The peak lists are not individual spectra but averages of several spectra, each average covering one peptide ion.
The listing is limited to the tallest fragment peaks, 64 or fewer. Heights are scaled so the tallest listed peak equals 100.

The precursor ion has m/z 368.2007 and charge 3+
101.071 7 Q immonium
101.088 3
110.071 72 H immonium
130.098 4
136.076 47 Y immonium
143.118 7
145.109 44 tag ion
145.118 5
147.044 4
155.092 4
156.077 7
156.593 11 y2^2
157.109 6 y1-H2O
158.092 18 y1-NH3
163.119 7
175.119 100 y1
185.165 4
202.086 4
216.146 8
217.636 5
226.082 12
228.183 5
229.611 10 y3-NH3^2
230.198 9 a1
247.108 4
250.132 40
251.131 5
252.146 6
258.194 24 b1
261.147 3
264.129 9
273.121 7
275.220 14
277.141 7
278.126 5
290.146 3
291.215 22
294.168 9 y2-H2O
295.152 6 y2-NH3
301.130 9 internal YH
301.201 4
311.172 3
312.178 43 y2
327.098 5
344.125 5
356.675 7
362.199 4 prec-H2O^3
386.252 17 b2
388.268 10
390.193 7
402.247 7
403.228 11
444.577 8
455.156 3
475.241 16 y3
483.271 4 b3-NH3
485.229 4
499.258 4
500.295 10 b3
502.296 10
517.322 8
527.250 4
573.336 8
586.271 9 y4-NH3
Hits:
1. [+144.1021]-IQNQYHR [0.99]
Chemical formula: C45[13C]3H75N16[15N]O13
Theoretical neutral mass: 1101.5801 Da
Species: Arabidopsis thaliana
Residues whose order the peaks leave open: none

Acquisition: The sample was obtained from Arabidopsis thaliana. Ion dissociation was performed by HCD.